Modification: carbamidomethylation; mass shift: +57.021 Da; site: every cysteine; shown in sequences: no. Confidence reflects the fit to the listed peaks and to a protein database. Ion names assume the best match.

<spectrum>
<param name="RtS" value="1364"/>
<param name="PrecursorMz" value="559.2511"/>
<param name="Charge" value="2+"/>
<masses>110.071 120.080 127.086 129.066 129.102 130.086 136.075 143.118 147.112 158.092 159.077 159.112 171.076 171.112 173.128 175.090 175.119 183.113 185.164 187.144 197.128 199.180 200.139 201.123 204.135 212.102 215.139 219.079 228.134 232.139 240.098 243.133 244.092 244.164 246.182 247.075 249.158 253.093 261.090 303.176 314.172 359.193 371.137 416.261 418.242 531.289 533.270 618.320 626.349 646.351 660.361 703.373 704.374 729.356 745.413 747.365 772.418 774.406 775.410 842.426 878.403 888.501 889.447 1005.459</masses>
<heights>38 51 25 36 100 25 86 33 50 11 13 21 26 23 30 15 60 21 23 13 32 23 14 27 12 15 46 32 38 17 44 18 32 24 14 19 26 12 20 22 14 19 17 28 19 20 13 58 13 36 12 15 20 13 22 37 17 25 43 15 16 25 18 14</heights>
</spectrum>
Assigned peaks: 158.092 y1-NH3, 175.119 y1, 212.102 a2, 232.139 y2, 240.098 b2, 303.176 y3, 371.137 b3, 416.261 y4, 531.289 y5, 618.320 y6, 729.356 y7-H2O, 747.365 y7, 878.403 y8
Candidates:
1. [Gln->pyro-Glu]-QQMESDLAGR (confidence 99%)
Precursor error: +0.6 ppm | Explained intensity: 21% | Backbone bonds with an ion: 8 of 9 | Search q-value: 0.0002 | Neutral mass: 1116.488 Da | Order not shown by the fragments: Q1-Q2

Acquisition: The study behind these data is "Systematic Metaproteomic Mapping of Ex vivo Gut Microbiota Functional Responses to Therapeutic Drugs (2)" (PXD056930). Sample details: organism: human gut metagenome; material: feces (ex vivo cultured gut microbiota). Cleaved with trypsin. Spectra from Orbitrap Exploris 480, fragmentation method HCD.